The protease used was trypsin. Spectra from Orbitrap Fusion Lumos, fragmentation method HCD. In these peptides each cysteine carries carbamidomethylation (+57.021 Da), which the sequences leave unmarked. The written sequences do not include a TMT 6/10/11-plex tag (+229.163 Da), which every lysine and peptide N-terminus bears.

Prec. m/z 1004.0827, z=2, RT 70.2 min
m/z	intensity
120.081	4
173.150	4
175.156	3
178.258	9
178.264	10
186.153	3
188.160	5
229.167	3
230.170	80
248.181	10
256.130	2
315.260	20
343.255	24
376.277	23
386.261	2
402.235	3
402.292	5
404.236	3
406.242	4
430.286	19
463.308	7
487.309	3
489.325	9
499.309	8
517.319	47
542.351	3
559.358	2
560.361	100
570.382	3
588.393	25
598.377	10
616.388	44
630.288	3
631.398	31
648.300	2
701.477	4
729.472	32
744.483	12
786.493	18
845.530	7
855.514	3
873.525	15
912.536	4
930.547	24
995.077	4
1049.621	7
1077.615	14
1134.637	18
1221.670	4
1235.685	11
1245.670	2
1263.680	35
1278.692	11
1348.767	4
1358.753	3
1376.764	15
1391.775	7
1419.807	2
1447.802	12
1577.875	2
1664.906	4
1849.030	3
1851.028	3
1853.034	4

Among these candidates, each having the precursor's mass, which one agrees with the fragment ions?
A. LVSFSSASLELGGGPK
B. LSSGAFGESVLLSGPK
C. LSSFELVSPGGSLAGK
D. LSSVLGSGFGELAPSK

Best fit: D
In terms of matched b and y ions, the counts are 3 for A, 6 for B, 6 for C and 23 for D.

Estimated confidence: 0.99
Fragment ions:
120.08,immonium F
230.17,whole tag
256.13,int APS
315.26,a1
343.26,b1
376.28,y1
402.29,a2
430.29,b2
463.31,y2
489.33,a3
499.31,b3-H2O
517.32,b3
542.35,y3-H2O
560.36,y3
588.39,a4
598.38,b4-H2O
616.39,b4
631.40,y4
701.48,a5
729.47,b5
744.48,y5
786.49,b6
845.53,a7
855.51,b7-H2O
873.53,b7
912.54,b8-H2O
930.55,b8
995.08,precursor-H2O^2
1049.62,a9
1077.62,b9
1134.64,b10
1221.67,y10
1235.69,a11
1245.67,b11-H2O
1263.68,b11
1278.69,y11
1348.77,a12
1358.75,b12-H2O
1376.76,b12
1391.78,y12
1419.81,a13
1447.80,b13
1577.88,y14
1664.91,y15